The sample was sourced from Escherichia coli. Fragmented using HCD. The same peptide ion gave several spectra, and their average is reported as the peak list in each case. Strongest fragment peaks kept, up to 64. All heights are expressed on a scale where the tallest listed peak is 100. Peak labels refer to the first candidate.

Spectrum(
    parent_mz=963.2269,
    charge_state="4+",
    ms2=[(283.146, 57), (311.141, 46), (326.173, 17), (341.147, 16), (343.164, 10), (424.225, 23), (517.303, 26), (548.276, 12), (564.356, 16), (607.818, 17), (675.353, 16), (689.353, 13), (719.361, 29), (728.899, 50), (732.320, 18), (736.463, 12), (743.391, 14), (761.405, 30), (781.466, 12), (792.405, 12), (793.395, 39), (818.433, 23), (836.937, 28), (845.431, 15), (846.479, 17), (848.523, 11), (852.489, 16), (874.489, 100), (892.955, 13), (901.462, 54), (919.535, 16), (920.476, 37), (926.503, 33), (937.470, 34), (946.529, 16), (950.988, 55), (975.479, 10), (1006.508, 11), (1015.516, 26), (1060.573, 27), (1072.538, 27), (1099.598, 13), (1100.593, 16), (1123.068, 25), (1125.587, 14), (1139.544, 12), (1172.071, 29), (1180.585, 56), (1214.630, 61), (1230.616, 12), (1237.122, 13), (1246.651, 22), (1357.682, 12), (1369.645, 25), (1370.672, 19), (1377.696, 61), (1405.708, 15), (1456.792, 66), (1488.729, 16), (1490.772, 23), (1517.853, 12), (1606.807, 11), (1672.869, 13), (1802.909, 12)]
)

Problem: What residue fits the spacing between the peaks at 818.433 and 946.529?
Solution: The separation is 128.096, consistent with lysine (K) at residue mass 128.095.

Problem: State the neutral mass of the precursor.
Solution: 3848.878 Da, i.e. (m/z − 1.00728) × 4.

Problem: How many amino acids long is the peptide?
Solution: It contains 33 residues.

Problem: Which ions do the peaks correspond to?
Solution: a2+ 283.146, b2+ 311.141, internal-PGAD 341.147, internal-NEV 343.164, b3+ 424.225, y4+ 517.303, b11++ 607.818, b12++ 689.353, y6+ 719.361, y12++ 728.899, b6-H2O+ 743.391, b6+ 761.405, y7+ 818.433, y14++ 836.937, b7+ 874.489, y15-NH3++ 892.955, y15++ 901.462, y8+ 946.529, y16++ 950.988, b17++ 975.479, y17-H2O++ 1006.508, y17++ 1015.516, y9+ 1060.573, y18++ 1072.538, b10+ 1099.598, b10+ isotope 1100.593, y19++ 1123.068, y20-NH3++ 1172.071, y20++ 1180.585, b11+ 1214.630, y21++ 1237.122, y10+ 1246.651, b12+ 1377.696, y12+ 1456.792, y26++ 1488.729, b13+ 1490.772, y14+ 1672.869

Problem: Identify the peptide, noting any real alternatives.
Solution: FYLISHIPGADYIDTNEVESEPLWNKVSDEQLK
Confidence: secure, 99%

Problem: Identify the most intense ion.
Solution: Ion: b7+. m/z: 874.489. Corresponds to the first 7 residues (FYLISHI), charge 1+.

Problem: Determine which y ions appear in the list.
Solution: y4, y6, y7, y8, y9, y10, y12, y14, y15, y16, y17, y18, y19, y20, y21 and y26.

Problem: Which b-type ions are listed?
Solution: b2, b3, b6, b7, b10, b11, b12, b13 and b17.